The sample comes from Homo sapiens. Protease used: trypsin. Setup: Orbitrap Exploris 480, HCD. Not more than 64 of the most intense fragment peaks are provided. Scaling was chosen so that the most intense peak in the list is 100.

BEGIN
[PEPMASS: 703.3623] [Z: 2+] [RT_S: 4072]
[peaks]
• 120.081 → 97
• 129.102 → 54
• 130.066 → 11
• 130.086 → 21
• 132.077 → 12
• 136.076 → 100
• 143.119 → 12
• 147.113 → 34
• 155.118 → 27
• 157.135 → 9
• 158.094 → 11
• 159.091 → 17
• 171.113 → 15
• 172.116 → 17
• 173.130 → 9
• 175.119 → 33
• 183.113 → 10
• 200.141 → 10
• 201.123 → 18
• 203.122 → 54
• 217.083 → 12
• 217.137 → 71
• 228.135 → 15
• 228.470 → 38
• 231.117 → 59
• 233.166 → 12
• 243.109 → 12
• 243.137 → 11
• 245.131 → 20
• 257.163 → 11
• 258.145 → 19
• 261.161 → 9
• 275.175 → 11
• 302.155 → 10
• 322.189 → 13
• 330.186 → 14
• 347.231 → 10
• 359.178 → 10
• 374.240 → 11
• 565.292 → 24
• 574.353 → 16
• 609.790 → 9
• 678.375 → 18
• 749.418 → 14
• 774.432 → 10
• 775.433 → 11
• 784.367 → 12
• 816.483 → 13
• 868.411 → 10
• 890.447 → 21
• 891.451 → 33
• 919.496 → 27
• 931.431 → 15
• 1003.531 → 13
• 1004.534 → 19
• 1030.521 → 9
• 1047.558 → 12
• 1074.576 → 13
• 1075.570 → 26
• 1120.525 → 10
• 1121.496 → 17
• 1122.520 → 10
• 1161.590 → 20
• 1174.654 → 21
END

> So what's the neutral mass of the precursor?
Applying (m/z − 1.00728) × 2 yields 1404.710 Da.

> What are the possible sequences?
MLNQCLESLVQK
Estimated confidence: very strong
Runners-up: none close

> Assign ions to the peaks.
y1 at 147.113; y2 at 275.175; y3 at 374.240; y5 at 574.353; y7 at 816.483; y8 at 919.496; y9 at 1047.558; y10 at 1161.590; b2 at 245.131; b3 at 359.178; y1-H2O at 129.102; y1-NH3 at 130.086; y2-H2O at 257.163; y2-NH3 at 258.145; y9-NH3 at 1030.521; a2 at 217.137
Probably co-isolated: VMVALGEEDLSIK, 2+, precursor 702.38. Ions: b2 at 231.117; b3 at 330.186; y3 at 347.231; y8 at 890.447; y9 at 1003.531; y10 at 1074.576